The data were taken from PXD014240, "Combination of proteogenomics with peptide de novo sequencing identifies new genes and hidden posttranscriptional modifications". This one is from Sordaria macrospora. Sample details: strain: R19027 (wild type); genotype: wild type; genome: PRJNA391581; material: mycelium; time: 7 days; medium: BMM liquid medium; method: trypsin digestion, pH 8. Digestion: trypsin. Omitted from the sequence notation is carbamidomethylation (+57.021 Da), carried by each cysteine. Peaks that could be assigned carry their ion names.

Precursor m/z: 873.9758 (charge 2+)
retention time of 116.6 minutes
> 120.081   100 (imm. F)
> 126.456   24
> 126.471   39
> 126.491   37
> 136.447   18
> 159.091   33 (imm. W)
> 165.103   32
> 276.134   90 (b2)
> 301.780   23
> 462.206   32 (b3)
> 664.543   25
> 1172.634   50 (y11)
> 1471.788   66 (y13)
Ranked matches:
1. FQWLDAVQIVLDTAK (prob. 0.60)
2. none of these (prob. 0.40)
Observed mass: 1745.937 Da